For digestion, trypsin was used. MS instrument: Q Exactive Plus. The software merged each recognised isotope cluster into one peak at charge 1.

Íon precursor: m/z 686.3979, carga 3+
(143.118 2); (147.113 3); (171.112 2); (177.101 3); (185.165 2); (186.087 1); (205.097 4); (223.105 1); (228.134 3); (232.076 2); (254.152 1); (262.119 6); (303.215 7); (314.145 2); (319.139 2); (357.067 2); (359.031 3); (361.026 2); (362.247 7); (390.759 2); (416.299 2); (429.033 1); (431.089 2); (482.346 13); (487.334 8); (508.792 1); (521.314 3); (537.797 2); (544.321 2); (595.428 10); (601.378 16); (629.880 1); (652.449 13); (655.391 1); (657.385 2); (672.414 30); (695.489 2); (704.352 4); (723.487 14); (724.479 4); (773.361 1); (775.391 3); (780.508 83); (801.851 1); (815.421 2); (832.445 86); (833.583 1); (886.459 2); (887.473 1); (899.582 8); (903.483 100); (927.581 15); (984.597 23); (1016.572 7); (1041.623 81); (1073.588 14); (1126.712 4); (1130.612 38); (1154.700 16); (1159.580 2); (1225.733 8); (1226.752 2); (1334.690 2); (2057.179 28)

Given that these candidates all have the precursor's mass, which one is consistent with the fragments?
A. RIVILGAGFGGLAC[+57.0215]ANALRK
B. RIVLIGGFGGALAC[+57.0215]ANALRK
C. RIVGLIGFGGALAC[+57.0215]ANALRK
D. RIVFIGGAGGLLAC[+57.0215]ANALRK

A (RIVILGAGFGGLAC[+57.0215]ANALRK). Counting the matched b and y ions gives 26 for A, 17 for B, 15 for C and 14 for D.

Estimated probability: 99%
Matched peaks: y8 903.483 | y7 832.445 | b8 780.508 | b11 1041.623 | y11 1130.612 | y6 672.414 | precursor 2057.179 | b10 984.597 | y5 601.378 | b12 1154.700 | b9 927.581 | y10 1073.588 | b7 723.487 | b4 482.346 | b6 652.449 | b5 595.428 | y4 487.334 | b13 1225.733 | a9 899.582 | y9 1016.572 | y2 303.215 | b7²⁺ 362.247 | int GFG 262.119 | int GF 205.097 | a12 1126.712 | y1 147.113 | int GGL 228.134 | int GF-CO 177.101 | b11²⁺ 521.314 | y8-NH3 886.459 | a7 695.489 | int AC[+57.0215] 232.076 | int LG-CO 143.118 | b8²⁺ 390.759 | y3 416.299 | int LG 171.112 | y13 1334.690 | y7-NH3 815.421 | int GFGG 319.139 | int AN 186.087 | y6-NH3 655.391 | y9²⁺ 508.792